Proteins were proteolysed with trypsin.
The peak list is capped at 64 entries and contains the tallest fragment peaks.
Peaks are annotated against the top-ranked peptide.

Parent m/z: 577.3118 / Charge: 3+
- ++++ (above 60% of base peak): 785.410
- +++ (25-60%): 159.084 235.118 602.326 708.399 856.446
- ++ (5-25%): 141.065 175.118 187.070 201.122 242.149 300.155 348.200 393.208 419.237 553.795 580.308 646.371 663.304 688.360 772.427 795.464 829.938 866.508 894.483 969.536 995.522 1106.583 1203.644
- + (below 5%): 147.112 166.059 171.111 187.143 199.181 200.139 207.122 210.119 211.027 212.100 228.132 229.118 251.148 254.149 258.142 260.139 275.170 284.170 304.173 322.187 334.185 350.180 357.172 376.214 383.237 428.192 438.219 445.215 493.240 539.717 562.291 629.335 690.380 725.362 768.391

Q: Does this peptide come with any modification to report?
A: Negative.

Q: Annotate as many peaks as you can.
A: 147.11 [y1] | 275.17 [y2] | 376.21 [y3] | 688.36 [y6] | 785.41 [y7] | 393.21 [y7(2+)] | 856.45 [y8] | 969.54 [y9] | 1106.58 [y10] | 553.80 [y10(2+)] | 1203.64 [y11] | 602.33 [y11(2+)] | 772.43 [y14(2+)] | 829.94 [y15(2+)] | 187.07 [b2] | 300.16 [b3] | 258.14 [y2-NH3] | 768.39 [y7-NH3] | 200.14 [int QV-CO] | 201.12 [int DI-CO] | 207.12 [int PH-CO] | 228.13 [int QV] | 229.12 [int DI] | 235.12 [int PH] | 242.15 [int IQ] | 251.15 [int HI] | 322.19 [int HIA] | 334.19 [int VPH] | 348.20 [int PHI] | 357.17 [int DIQ] | 419.24 [int PHIA]

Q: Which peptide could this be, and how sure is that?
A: ADIQVPHIAPPSQTQK
Estimated confidence: firm, 99%

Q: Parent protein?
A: Eukaryotic translation initiation factor 4G (EIF4G, Q76E23), residues 235 to 250 (not unique: other genes encoding it, 3).

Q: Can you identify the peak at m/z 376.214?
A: The m/z 376.214 peak is y3, meaning the last 3 residues (TQK), charge 1+.

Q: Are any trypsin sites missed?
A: None were missed.